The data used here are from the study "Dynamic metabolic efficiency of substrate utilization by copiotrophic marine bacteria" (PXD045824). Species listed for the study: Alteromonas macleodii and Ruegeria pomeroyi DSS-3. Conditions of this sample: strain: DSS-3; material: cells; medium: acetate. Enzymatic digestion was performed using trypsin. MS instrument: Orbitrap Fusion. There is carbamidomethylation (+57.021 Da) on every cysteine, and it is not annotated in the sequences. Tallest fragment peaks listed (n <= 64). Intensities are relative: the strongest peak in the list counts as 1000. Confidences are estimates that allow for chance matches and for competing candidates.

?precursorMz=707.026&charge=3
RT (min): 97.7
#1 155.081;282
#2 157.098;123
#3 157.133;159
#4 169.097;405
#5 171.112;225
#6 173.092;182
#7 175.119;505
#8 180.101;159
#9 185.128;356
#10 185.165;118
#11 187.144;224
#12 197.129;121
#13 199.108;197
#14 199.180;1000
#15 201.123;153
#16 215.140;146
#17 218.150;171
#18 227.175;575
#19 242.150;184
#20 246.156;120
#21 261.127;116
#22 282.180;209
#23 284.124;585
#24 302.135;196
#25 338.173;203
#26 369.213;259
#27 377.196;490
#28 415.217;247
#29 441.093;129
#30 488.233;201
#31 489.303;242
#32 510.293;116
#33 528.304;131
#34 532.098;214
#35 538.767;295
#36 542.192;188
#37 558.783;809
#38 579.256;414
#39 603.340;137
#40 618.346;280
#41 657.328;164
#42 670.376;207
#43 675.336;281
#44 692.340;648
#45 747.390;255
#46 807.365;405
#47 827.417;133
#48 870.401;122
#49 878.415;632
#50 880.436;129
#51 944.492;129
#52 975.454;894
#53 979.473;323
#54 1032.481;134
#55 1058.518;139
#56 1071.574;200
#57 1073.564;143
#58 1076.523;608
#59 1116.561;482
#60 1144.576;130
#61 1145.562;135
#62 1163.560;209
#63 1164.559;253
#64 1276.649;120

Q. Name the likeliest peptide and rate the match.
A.
  ATEILM[+15.9949]PALSPTMEEGTLAK (confident, 99%)

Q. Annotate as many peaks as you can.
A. 218.150 y2, 489.303 y5, 618.346 y6, 747.390 y7, 878.415 y8, 979.473 y9, 1076.523 y10, 538.767 y10^2, 1163.560 y11, 1276.649 y12, 173.092 b2, 302.135 b3, 415.217 b4, 528.304 b5, 675.336 b6, 201.123 y2-NH3, 1058.518 y10-H2O, 1145.562 y11-H2O, 155.081 b2-H2O, 284.124 b3-H2O, 510.293 b5-H2O, 657.328 b6-H2O, 282.180 PAL internal, 369.213 PALS internal, 1164.559 y11 M+1

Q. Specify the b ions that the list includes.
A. b2, b3, b4, b5 and b6.

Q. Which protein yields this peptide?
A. Pyruvate dehydrogenase E1 component subunit beta (pdhB, Q5LR88, Ruegeria pomeroyi), residues 2 to 21.

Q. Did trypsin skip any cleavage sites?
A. Zero.